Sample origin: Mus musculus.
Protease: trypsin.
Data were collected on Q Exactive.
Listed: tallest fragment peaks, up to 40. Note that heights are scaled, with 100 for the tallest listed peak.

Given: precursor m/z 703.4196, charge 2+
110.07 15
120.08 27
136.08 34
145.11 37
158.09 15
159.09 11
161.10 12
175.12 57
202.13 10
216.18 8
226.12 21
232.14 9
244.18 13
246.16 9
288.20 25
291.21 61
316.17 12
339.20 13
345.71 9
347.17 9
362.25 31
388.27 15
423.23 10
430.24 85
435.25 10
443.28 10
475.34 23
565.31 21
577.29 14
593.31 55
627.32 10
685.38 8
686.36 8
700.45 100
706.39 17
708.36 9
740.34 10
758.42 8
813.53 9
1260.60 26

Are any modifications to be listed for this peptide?
Yes. Mods: an iTRAQ 4-plex tag on the N-terminus and an iTRAQ 4-plex tag on K10.

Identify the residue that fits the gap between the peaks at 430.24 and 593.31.
gap=163.07; residue=tyrosine (Y); residue mass=163.06

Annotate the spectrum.
| m/z | ion |
|---|---|
| 291.21 | y1 +K(itraq4) |
| 362.25 | y2 +A |
| 475.34 | y3 +L |
| 700.45 | y5 +PQ |
| 813.53 | y6 +I |
| 244.18 | b1 +(itraq4)-V |
| 430.24 | b3 +AD |
| 593.31 | b4 +Y |
| 706.39 | b5 +I |
| 216.18 | a1 |
| 565.31 | a4 |
| 226.12 | int PQ |
| 339.20 | int IPQ |
| 136.08 | immonium Y |
| 145.11 | intact tag |

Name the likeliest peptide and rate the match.
(itraq4)-VADYIPQLAK(itraq4) - 0.99

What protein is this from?
Glutaminase kidney isoform, mitochondrial (Gls, D3Z7P3), residues 251 to 260.

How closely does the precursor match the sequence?
The theoretical value, m/z 703.4183, yields a relative error of +1.9 ppm.

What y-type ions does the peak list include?
y1, y2, y3, y5 and y6.

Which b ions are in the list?
b1, b3, b4 and b5.